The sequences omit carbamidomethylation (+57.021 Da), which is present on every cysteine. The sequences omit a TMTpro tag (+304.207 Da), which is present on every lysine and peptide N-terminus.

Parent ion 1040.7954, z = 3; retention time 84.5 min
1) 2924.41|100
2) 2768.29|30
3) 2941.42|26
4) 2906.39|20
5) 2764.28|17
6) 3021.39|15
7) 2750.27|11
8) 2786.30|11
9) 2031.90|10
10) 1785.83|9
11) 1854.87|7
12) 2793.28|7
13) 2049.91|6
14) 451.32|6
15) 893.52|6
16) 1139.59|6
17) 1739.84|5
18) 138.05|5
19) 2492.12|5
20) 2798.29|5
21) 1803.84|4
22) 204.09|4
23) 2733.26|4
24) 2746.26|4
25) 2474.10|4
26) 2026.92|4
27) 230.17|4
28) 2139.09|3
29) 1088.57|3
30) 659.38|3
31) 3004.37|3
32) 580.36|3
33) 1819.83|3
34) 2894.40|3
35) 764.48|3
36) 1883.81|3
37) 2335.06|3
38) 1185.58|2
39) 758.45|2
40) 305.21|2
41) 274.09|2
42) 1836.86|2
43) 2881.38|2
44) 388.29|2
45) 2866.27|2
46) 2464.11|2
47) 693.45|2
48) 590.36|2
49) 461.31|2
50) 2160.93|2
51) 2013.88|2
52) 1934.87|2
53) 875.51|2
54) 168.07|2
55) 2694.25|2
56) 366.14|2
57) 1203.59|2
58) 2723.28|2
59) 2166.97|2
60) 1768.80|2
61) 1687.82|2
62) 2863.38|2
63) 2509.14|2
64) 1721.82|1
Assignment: RES[Phospho]VAS[Phospho]GDDRAEEDMDEALEK
Confidence: confident
Modifications: phosphorylation on S3 and phosphorylation on S6; Chemical formula: C108[13C]14H202N30[15N]4O54P2S; Mass error: -0.3 ppm; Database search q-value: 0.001; From protein: Microtubule-associated protein 1B (Map1b, P15205); Protein's organism: Rattus norvegicus; Observed mass: 3119.364 Da
Peak identities:
tag ion: 305.21
y1: 451.32
b1: 461.31
y2: 580.36
b2: 590.36
b3-H3PO4: 659.38
y3: 693.45
b4-H3PO4: 758.45
y4: 764.48
y5-H2O: 875.51
y5: 893.52
y7: 1139.59
y12-H2O: 1721.82
y12: 1739.84
y13-H2O: 1836.86
y13: 1854.87
b14-H3PO4: 1883.81
y15: 2026.92
y17-H3PO4: 2166.97

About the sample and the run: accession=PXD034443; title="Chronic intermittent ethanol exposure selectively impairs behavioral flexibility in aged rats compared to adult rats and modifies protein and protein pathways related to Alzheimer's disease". Organism(s): Rattus norvegicus. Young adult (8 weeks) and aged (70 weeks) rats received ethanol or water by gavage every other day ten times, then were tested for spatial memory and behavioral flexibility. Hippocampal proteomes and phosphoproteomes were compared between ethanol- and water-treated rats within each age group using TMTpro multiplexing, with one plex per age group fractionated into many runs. The digesting enzyme was trypsin. Instrument = Q Exactive HF.